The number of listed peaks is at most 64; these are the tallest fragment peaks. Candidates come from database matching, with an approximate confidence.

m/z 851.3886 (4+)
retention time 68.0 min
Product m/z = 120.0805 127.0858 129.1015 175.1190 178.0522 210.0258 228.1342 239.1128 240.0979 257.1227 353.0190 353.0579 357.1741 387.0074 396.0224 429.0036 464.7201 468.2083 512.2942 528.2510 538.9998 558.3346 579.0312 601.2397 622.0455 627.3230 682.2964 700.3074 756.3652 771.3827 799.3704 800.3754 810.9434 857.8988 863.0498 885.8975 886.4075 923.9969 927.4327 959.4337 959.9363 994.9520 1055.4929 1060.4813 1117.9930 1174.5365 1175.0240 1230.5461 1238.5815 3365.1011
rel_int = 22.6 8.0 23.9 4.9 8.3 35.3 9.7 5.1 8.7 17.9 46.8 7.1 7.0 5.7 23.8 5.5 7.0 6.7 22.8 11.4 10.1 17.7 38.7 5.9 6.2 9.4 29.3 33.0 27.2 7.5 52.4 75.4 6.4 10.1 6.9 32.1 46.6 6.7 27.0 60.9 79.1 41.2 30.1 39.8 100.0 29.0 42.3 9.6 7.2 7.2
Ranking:
* GFHGDSVVQQIDMAFGNSN(+0.98)RQEIDEDLHSR - 0.80
* GFHGDSVVQQIDMAFGNSNRQ(+0.98)EIDEDLHSR - 0.10
Fragment matches, taking the likeliest candidate: 120.0805 -> immonium F, 175.1190 -> y1, 228.1342 -> internal VQ, 257.1227 -> internal QQ, 512.2942 -> y4, 528.2510 -> b10(2+), 601.2397 -> b6, 627.3230 -> y5, 682.2964 -> b7-H2O, 700.3074 -> b7, 756.3652 -> y6, 771.3827 -> a8, 799.3704 -> b8, 800.3754 -> y13(2+), 885.8975 -> y15(2+), 927.4327 -> b9, 959.4337 -> y16(2+), 959.9363 -> y16(2+)+i, 994.9520 -> y17(2+), 1055.4929 -> b10, 1060.4813 -> y18(2+), 1117.9930 -> y19(2+), 1174.5365 -> y20(2+)

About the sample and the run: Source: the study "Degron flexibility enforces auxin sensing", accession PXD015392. Material from Arabidopsis thaliana was analysed. Proteins were proteolysed with trypsin. Instrument of acquisition: Q Exactive Plus.